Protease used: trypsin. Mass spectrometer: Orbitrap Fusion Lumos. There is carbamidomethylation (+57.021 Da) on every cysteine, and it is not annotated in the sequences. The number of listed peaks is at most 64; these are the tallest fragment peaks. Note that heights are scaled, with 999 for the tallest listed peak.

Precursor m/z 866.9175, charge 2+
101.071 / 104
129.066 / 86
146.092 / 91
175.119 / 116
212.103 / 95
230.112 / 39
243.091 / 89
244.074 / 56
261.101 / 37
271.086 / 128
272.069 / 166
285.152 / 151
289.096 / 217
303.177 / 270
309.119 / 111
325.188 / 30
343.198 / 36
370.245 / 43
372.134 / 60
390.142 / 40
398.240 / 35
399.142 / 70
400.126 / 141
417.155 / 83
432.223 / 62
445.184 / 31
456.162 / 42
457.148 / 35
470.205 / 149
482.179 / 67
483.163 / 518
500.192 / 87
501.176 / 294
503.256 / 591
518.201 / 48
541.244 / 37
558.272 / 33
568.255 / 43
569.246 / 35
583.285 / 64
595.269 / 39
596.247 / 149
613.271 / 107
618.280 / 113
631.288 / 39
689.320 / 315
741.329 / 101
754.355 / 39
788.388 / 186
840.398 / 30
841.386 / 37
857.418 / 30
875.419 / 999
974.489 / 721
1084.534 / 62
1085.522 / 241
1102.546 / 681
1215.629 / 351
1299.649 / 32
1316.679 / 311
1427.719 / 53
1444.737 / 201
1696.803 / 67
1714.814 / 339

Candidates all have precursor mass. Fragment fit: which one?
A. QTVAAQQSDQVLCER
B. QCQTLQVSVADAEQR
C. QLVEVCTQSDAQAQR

Choice B, QCQTLQVSVADAEQR. Totals of matched b and y ions: 2 for A, 17 for B and 2 for C.

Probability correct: 99%
Peak assignments: 101.07: a1, 175.12: y1, 212.10: QT-H2O internal, 230.11: QT internal, 261.10: a2, 271.09: b2-H2O, 272.07: b2-NH3, 289.10: b2, 303.18: y2, 325.19: QTL-H2O internal, 343.20: QTL internal, 372.13: CQT-H2O internal, 390.14: CQT internal, 399.14: b3-H2O, 400.13: b3-NH3, 417.16: b3, 432.22: y3, 500.19: b4-H2O, 501.18: b4-NH3, 503.26: y4, 518.20: b4, 613.27: b5-H2O, 618.28: y5, 631.29: b5, 689.32: y6, 741.33: b6-H2O, 788.39: y7, 840.40: b7-H2O, 841.39: b7-NH3, 875.42: y8, 974.49: y9, 1084.53: y10-H2O, 1085.52: y10-NH3, 1102.55: y10, 1215.63: y11, 1299.65: y12-NH3, 1316.68: y12, 1427.72: y13-NH3, 1444.74: y13